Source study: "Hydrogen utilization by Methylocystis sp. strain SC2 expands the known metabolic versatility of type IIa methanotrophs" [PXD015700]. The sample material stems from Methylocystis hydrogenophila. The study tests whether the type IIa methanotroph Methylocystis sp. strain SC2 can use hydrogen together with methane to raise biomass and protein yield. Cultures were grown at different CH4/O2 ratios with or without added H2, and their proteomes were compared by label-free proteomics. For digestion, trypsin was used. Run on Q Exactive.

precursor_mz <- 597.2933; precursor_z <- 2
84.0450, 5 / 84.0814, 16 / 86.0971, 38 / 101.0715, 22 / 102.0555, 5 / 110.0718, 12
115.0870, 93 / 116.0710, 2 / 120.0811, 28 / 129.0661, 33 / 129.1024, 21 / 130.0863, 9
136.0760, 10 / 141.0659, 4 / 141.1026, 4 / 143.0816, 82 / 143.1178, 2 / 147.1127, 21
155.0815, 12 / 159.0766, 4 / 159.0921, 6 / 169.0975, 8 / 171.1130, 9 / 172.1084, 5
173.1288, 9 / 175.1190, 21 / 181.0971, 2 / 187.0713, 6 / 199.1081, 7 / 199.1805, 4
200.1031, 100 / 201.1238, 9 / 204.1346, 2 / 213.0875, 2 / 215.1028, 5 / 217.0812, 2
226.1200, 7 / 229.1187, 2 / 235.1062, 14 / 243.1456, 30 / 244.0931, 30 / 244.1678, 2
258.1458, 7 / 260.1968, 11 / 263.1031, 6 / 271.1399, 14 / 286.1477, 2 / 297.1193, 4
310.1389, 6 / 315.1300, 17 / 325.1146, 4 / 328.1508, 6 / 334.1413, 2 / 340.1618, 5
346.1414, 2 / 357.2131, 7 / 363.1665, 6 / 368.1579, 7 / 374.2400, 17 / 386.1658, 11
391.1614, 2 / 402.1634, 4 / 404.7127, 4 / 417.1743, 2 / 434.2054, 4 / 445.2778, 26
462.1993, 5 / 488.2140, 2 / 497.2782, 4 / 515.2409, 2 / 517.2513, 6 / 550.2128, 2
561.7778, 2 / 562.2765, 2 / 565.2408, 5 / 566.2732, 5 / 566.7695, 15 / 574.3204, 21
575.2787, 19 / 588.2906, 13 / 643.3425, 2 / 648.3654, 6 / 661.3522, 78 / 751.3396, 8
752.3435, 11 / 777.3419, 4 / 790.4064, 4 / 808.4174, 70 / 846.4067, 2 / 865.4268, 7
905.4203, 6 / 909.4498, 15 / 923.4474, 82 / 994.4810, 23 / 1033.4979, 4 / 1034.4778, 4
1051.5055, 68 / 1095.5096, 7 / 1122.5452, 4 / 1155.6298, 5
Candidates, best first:
#1 AAGADFSEANLK, probability 99%
Mods: none; Monoisotopic mass: 1192.5724 Da; Precursor mass error: -0.3 ppm; Bond coverage: 11 of 11
Peak identities: 147.1127: y1, 260.1968: y2, 374.2400: y3, 445.2778: y4, 574.3204: y5, 661.3522: y6, 808.4174: y7, 404.7127: y7(2+), 923.4474: y8, 994.4810: y9, 1051.5055: y10, 1122.5452: y11, 561.7778: y11(2+), 143.0816: b2, 200.1031: b3, 271.1399: b4, 386.1658: b5, 129.1024: y1-18, 130.0863: y1-17, 357.2131: y3-17, 643.3425: y6-18, 790.4064: y7-18, 1033.4979: y10-18, 1034.4778: y10-17, 517.2513: y10-18(2+), 368.1579: b5-18, 115.0870: a2, 172.1084: a3, 243.1456: a4, 588.2906: precursor-18(2+), 101.0715: int(AG-28), 129.0661: int(AG), 159.0766: int(AD-28), 187.0713: int(AD), 217.0812: int(SE), 235.1062: int(FS), 244.0931: int(GAD), 263.1031: int(DF), 297.1193: int(EAN-18), 315.1300: int(EAN), 334.1413: int(ADF), 391.1614: int(GADF), 402.1634: int(SEAN), 84.0450: E-18 immonium, 84.0814: K-17 immonium, 86.0971: L/I immonium, 102.0555: E immonium, 120.0811: F immonium, 562.2765: y11(2+) M+1